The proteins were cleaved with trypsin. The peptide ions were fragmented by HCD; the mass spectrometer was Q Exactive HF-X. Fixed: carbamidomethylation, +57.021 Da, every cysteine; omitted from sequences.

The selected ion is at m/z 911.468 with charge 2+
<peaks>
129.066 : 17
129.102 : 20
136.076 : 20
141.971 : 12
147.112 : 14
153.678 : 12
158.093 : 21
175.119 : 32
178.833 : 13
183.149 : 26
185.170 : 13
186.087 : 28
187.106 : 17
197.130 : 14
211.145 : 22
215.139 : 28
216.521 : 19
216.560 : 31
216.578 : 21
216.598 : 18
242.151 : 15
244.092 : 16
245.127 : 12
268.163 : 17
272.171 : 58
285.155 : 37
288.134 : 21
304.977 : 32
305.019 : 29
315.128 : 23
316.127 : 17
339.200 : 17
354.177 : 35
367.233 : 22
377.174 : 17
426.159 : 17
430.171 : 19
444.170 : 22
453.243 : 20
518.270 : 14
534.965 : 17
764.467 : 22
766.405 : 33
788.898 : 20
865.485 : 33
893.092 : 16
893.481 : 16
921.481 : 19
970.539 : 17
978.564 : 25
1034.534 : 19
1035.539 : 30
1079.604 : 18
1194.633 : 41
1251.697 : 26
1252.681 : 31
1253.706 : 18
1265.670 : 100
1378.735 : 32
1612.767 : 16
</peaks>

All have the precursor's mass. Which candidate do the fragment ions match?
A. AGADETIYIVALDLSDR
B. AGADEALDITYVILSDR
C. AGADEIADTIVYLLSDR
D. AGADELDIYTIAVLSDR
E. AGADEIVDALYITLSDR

C. b and y ion matches: 6 for A, 9 for B, 12 for C, 7 for D and 7 for E.

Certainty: near certain, 99%
What each peak is: 175.12 -> y1, 377.17 -> y3, 766.41 -> y6, 865.49 -> y7, 978.56 -> y8, 1079.60 -> y9, 1194.63 -> y10, 1265.67 -> y11, 1378.74 -> y12, 129.07 -> b2, 315.13 -> b4, 444.17 -> b5, 158.09 -> y1-NH3, 426.16 -> b5-H2O, 244.09 -> internal-GAD, 136.08 -> imm(Y)